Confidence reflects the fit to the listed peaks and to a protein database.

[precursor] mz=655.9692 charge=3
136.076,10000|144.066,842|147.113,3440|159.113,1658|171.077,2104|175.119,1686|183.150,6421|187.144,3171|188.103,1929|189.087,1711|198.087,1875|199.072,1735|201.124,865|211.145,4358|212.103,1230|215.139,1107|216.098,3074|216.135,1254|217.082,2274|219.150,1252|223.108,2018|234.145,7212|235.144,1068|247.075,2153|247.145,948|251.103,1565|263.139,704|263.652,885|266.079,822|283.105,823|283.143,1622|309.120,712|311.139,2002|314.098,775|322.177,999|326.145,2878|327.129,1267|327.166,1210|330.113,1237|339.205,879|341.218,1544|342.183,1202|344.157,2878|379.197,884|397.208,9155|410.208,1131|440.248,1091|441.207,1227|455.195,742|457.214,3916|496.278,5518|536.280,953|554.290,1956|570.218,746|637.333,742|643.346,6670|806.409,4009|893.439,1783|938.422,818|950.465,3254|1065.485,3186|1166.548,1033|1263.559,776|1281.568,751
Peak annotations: y1 +K (147.113) | y2 +S (234.145) | y3 +Y (397.208) | y4 +V (496.278) | y5 +F (643.346) | y5++ (322.177) | y6 +Y (806.409) | y7 +S (893.439) | y8 +G (950.465) | y9 +N[+0.9840] (1065.485) | y10 +T (1166.548) | y11 +N[+0.9840] (1281.568) | b2 +NT (216.098) | b3 +Q (344.157) | b4 +P (441.207) | b5 +I (554.290) | y2-H2O (216.135) | y3-H2O (379.197) | y11-H2O (1263.559) | b2-H2O (198.087) | b2-NH3 (199.072) | b3-H2O (326.145) | b3-NH3 (327.129) | b5-H2O (536.280) | a2 (188.103) | int PI-CO (183.150) | int N[+0.9840]T-CO (189.087) | int PI (211.145) | int N[+0.9840]T (217.082) | int FV-CO (219.150) | int SY-CO (223.108) | int VY-CO (235.144) | int MN[+0.9840] (247.075) | int FV (247.145) | int SY (251.103) | int VY (263.139) | int YF-CO (283.143) | int YF (311.139) | int TQP (327.166) | int QPI (339.205) | int PIM (342.183) | int YFV (410.208) | int TQPI (440.248) | int GSYF (455.195) | int PIMN[+0.9840] (457.214) | immonium Y (136.076)
Peptide call: NTQPIMN[+0.9840]TN[+0.9840]GSYFVYSK (confidence 99%)
PTMs: deamidation on N7 and deamidation on N9
Calculated mass: 1964.8826 Da
Error: +1.6 ppm
Observed mass: 1964.886 Da
Residues whose order the peaks leave open: N1-T2

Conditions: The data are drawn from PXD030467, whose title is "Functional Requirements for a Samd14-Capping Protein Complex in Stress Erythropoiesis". Sample details: organism: Mus musculus; material: G1E-ΔEnh cells, anti-HA pulldown. Instrument of acquisition: Q Exactive.